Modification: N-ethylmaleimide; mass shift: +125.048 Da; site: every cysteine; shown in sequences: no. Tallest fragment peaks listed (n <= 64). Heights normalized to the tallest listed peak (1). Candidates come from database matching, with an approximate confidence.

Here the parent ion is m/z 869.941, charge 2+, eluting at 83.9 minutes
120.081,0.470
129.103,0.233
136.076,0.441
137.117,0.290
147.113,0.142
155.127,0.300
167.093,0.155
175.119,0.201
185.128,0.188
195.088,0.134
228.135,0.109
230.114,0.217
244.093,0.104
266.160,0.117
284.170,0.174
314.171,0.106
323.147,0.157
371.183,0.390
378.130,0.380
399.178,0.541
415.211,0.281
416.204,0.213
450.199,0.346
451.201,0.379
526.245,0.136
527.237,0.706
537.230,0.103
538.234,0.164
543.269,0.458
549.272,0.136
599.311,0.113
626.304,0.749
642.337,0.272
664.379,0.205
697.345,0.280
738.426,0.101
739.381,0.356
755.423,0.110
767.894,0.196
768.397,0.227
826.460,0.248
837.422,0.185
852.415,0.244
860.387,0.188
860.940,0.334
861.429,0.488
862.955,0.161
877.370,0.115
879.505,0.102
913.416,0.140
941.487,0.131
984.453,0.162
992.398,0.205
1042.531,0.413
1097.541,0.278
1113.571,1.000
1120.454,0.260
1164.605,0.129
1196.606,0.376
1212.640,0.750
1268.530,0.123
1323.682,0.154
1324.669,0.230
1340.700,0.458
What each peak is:
m/z 1113.57: y_10+
m/z 1212.64: y_11+
m/z 626.30: b_6+
m/z 527.24: b_5+
m/z 399.18: b_4+
m/z 861.43: parent-NH3++
m/z 120.08: Imm-F
m/z 543.27: y_4+
m/z 1340.70: y_12+
m/z 1042.53: y_9+
m/z 371.18: a_4+
m/z 1196.61: b_12+
m/z 739.38: y_13++
m/z 860.94: parent-H2O++
m/z 155.13: y_1+
m/z 137.12: y_1-H2O+
m/z 415.21: y_3+
m/z 697.35: b_7+
m/z 1097.54: b_11+
m/z 642.34: y_5+
m/z 826.46: y_7+
m/z 1324.67: b_13+
m/z 768.40: y_14++ isotope
m/z 767.89: y_14++
m/z 185.13: internal-AL
m/z 284.17: y_2+
m/z 984.45: b_10+
m/z 323.15: internal-GHQ
m/z 167.09: internal-GH-CO
m/z 1323.68: y_12-NH3+
m/z 913.42: b_9+
m/z 526.25: y_4-NH3+
m/z 549.27: b_11++
m/z 195.09: internal-GH
m/z 941.49: y_8+
m/z 266.16: y_2-H2O+
m/z 755.42: y_6+
m/z 228.14: internal-QV
Potential peptides:
  GFGHQVATDALVQMEK[+8.0142] (99%)
Elemental formula: C69[13C]6H119N19[15N]2O24S
Monoisotopic mass: 1737.8600 Da
Bonds covered: 14 of 15
Source protein: RNA-splicing ligase RtcB homolog (RtcB, Q9VIW7)
Order taken from the database: G1-F2

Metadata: The specimen is from Drosophila melanogaster. Conditions of this sample: strain: S2R+; material: cells; silac mix: Hakai knockdown (heavy) vs lacZ control knockdown (light), forward. Protease for the digest: trypsin. How were the spectra acquired? On Q Exactive Plus, using HCD.